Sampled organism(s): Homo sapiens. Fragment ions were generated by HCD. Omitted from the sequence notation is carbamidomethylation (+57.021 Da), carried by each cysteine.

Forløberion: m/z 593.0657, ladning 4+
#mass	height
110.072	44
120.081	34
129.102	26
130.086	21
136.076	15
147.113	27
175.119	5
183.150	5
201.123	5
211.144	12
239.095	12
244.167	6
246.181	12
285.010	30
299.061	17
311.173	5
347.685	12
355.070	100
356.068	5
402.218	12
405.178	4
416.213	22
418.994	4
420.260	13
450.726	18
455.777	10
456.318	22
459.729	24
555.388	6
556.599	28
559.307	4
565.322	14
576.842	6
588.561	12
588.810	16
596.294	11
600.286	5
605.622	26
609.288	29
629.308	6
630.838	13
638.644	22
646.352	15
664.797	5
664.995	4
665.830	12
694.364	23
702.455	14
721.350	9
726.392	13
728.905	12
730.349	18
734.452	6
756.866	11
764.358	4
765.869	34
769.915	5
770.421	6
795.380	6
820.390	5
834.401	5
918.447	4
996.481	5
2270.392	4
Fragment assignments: y1 +K 147.113, y2 +V 246.181, y4 +PL 456.318, y5 +V 555.388, y6 +F 702.455, y7++ +H 420.260, y8++ +A 455.777, y10++ +LE 576.842, y13++ +PSD 726.392, y14++ +S 769.915, b5 565.322, b6 +E 694.364, b6++ 347.685, b7++ +H 416.213, b8 +S 918.447, b8++ 459.729, b11++ +PSD 609.288, b12++ +L 665.830, b13++ +E 730.349, b14++ +A 765.869, b15++ +H 834.401, b15+++ 556.599, b16+++ +F 605.622, b17+++ +V 638.644, y1-H2O 129.102, y1-NH3 130.086, b8-H2O++ 450.726, b11-H2O++ 600.286, b13-H2O++ 721.350, b14-H2O++ 756.866, precursor-H2O++++ 588.561, precursor-NH3++++ 588.810, int. PL-CO 183.150, int. IS 201.123, int. PL 211.144, imm H 110.072, imm F 120.081, y14++ 13C 770.421
Ranking:
#1 RAISHEHSPSDLEAHFVPLVK | almost certain
Modified residues: none
Intensity explained: 66%
Cleavages seen: 13 of 20
Source protein: Serine/threonine-protein phosphatase 2A 65 kDa regulatory subunit A alpha isoform (PPP2R1A, P30153)
Protein positions: 113-133
Taxon: Homo sapiens
Neutral mass: 2368.234 Da
Stretches of unproven order: R1-H5, P9-D11, P18-L19